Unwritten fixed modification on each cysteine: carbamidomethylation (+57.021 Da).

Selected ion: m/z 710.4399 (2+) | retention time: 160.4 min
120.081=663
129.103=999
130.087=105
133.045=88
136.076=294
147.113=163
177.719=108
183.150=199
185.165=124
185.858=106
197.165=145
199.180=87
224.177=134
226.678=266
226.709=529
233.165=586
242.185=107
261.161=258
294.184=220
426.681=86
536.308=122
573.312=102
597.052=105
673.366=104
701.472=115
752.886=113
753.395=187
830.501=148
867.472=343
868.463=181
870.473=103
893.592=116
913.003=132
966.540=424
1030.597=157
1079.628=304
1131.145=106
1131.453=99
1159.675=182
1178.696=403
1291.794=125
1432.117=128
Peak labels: 147.113 = y1, 294.184 = y2, 536.308 = y4, 867.472 = y7, 966.540 = y8, 1079.628 = y9, 1178.696 = y10, 1291.794 = y11, 242.185 = b2, 129.103 = y1-18, 130.087 = y1-17, 224.177 = b2-18, 120.081 = imm(F)
Matches:
* KLVIVSLMELFK (0.90)
Monoisotopic mass: 1418.8571 Da
Intensity explained: 45%
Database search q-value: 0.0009
Protein match: Nucleolar complex protein 3 homolog (NOC3L, Q8WTT2)
Species: Homo sapiens
Order taken from the database: S6-M8, E9-L10

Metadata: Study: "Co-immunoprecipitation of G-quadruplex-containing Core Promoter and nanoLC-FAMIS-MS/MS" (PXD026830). Species of origin: Homo sapiens. Recorded for this sample: strain: HEK293T; material: nuclear extract; extract: pull-down with biotinylated G4-containing core promoter DNA; treatment: vehicle (DMSO). The proteins underwent trypsin digestion. These are HCD spectra acquired on Orbitrap Exploris 480.